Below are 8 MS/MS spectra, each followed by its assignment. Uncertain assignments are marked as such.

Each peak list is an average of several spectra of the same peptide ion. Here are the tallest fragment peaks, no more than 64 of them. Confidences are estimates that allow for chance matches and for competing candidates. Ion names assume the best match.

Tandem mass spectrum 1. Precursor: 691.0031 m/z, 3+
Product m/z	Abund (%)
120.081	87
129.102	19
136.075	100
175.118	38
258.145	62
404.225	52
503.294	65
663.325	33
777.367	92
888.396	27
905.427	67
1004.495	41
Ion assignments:
  136.08 imm Y
  777.37 y7
  905.43 y8
  503.29 y5
  258.15 b3
  404.23 y4
  1004.50 y9
  175.12 y1
  663.33 y6
  888.40 y8-NH3
Call: SGLIDSLM(ox)AYVQNC(cam)VAASR
Confidence: fairly high

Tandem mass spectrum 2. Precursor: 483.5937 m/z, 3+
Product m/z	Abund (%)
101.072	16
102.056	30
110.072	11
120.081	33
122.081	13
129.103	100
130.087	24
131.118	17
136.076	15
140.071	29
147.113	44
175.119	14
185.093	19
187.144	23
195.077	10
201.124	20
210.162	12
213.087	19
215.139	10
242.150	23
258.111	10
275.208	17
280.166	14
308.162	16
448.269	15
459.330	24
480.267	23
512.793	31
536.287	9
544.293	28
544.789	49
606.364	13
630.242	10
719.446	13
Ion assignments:
  129.10 y1-H2O
  544.79 y9-NH3^2+
  147.11 y1
  102.06 a1
  544.29 y9-H2O^2+
  459.33 y4
  130.09 y1-NH3
  480.27 y8-H2O^2+
  213.09 b2-H2O
  275.21 y2
  101.07 imm Q
  606.36 y5
  719.45 y6
Call: ETLQEELM(ox)ALKK
Confidence: fairly high

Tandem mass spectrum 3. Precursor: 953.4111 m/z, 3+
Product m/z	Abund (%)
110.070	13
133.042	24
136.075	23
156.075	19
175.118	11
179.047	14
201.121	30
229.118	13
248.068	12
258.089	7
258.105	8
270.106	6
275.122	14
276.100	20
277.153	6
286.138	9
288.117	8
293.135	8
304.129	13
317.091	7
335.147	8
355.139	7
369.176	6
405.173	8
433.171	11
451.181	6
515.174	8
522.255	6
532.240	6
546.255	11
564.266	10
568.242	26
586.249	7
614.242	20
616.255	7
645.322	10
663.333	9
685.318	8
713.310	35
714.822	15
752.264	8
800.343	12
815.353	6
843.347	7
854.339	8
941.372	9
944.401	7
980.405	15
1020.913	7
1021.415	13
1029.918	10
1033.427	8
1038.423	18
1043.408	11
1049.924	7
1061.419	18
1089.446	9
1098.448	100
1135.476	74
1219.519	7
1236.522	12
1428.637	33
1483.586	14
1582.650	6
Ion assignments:
  1098.45 y18^2+
  1135.48 y9
  713.31 internal PPC(cam)C(cam)VV
  201.12 a2
  568.24 y9^2+
  133.04 imm C(cam)
  136.08 imm Y
  614.24 internal PPC(cam)C(cam)V
  156.08 y1
  1038.42 y8
  275.12 y2-H2O
  1483.59 y12
  110.07 imm H
  229.12 b2
  1236.52 y10
  248.07 internal SC(cam)
  645.32 b6-H2O
  941.37 y7
  286.14 b3
  1089.45 y18-H2O^2+
  663.33 b6
  515.17 internal PPC(cam)C(cam)
  293.14 y2
  854.34 y6
  288.12 internal EGT
  258.09 internal PC(cam)
  1049.92 y17^2+
  616.26 internal PC(cam)C(cam)VV
  355.14 internal PPC(cam)
  270.11 internal EGT-H2O
  277.15 internal YL
  369.18 b4-H2O
  451.18 internal EGTY
  532.24 b5-H2O
  1582.65 y13
Call: VEGTYLPPC(cam)C(cam)VVSC(cam)TPPSC(cam)C(cam)QLHH
Confidence: high

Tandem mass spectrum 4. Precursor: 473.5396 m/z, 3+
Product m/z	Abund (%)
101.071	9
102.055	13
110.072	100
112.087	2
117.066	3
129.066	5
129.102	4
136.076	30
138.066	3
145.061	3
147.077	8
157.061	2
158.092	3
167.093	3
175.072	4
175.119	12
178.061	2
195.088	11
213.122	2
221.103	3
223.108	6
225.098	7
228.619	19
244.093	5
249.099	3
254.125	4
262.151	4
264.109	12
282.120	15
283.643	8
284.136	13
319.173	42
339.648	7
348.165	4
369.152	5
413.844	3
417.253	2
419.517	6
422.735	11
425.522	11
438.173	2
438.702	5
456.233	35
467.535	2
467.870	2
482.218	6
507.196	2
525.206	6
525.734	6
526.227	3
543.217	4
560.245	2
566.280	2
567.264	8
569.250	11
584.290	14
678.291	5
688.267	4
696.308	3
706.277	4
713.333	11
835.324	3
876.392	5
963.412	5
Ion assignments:
  110.07 imm H
  319.17 y3
  456.23 y4
  136.08 imm Y
  228.62 y4^2+
  282.12 b3
  584.29 y5
  284.14 y5-NH3^2+
  102.06 imm E
  264.11 b3-H2O
  175.12 y1
  195.09 internal GH
  569.25 y10^2+
  713.33 y6
  425.52 y11^3+
  101.07 imm Q
  283.64 y5-H2O^2+
  567.26 y5-NH3
  147.08 internal SS-CO
  225.10 internal HS
  482.22 y8^2+
  525.21 b6-H2O
  525.73 y9^2+
  369.15 b4
  438.70 y7^2+
  678.29 a7
  876.39 y7
  175.07 internal SS
  688.27 b7-H2O
  543.22 b6
  706.28 b7
  262.15 y2
  348.17 y6-H2O^2+
  254.13 a3
  167.09 internal GH-CO
  158.09 y1-NH3
  835.32 b8
  145.06 b2
  696.31 y6-NH3
  117.07 a2
  438.17 b5-H2O
  467.87 prec-NH3^3+
  157.06 internal SS-H2O
  112.09 imm R-NH3
  467.54 prec-H2O^3+
  560.25 y10-H2O^2+
  566.28 y5-H2O
Call: SGHSSSYEQHGSR
Confidence: high

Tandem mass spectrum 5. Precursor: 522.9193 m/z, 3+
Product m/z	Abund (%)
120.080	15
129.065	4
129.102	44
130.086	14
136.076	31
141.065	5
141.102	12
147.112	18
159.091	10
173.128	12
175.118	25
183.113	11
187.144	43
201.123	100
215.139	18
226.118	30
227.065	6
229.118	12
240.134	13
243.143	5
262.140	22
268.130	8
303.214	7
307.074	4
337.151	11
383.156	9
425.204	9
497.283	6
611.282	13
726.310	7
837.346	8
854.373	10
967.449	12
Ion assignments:
  201.12 a2
  129.10 y1-H2O
  136.08 imm Y
  262.14 y2
  147.11 y1
  130.09 y1-NH3
  611.28 y4
  967.45 y7
  229.12 b2
  854.37 y6
  159.09 imm W
  425.20 y3
  837.35 y6-NH3
  726.31 y5
  243.14 internal NK
Call: DLENKIQDWYDK
Confidence: high

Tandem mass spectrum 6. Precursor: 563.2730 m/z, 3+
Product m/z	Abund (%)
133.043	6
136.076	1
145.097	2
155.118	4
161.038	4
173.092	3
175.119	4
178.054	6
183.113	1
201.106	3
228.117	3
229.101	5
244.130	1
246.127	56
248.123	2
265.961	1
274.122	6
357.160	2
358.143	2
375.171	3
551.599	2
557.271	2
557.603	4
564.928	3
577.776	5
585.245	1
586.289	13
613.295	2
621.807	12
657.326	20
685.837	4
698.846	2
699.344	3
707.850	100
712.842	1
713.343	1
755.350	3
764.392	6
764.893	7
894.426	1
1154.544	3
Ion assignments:
  707.85 y12^2+
  246.13 a2
  657.33 y11^2+
  586.29 y9^2+
  621.81 y10^2+
  764.89 y13^2+ isotope
  133.04 a1
  274.12 b2
  764.39 y13^2+
  577.78 y9-NH3^2+
  175.12 y1
  557.60 prec-NH3^3+
  173.09 internal TA
  699.34 y12-H2O^2+ isotope
  375.17 b3
  755.35 y6
  1154.54 y9-NH3
  698.85 y12-H2O^2+
  613.30 y10-NH3^2+
  357.16 b3-H2O
  557.27 prec-H2O^3+
  145.10 internal TA-CO
  585.25 y4
  136.08 imm Y
  244.13 internal TAA
  894.43 y7-NH3
Call: C(cam)ITAAPYRGISC(cam)YR
Confidence: high

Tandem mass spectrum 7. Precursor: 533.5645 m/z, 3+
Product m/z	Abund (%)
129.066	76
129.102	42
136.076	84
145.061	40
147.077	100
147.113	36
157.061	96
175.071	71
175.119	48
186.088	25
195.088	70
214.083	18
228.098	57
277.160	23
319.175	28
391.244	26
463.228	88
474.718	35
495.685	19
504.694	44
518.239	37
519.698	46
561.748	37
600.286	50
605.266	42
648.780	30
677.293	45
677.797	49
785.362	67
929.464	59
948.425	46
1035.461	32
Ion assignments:
  147.08 a2
  157.06 b2-H2O
  463.23 y5
  136.08 imm Y
  129.07 internal AG
  175.07 b2
  195.09 internal HG
  785.36 y8
  228.10 b3-H2O
  600.29 y6
  677.80 y14^2+ isotope
  175.12 y1
  948.43 y9
  677.29 y14^2+
  605.27 y12^2+
  145.06 internal GS
  561.75 y11^2+
  518.24 y10^2+
  474.72 y9^2+
  1035.46 y10
  648.78 y13^2+
  319.18 y3
  186.09 internal GQ
Call: SSAGSSSSYGQHGSGSR
Confidence: high

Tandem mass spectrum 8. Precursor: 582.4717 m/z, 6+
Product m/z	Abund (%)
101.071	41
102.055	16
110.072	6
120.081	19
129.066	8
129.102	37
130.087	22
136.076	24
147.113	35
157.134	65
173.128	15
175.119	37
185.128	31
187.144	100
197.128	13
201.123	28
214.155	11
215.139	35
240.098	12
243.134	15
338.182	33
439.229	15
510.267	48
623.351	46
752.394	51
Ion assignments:
  752.39 y6
  510.27 y4
  623.35 y5
  101.07 imm Q
  175.12 y1
  338.18 y2
  136.08 imm Y
  102.06 imm E
  439.23 y3
  110.07 imm H
Call: RGIEKQLQEHEM(ox)LLNTKM(ox)RLEQEIATYR
Confidence: low

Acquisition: The sample was sourced from Homo sapiens. Spectra were acquired by HCD fragmentation.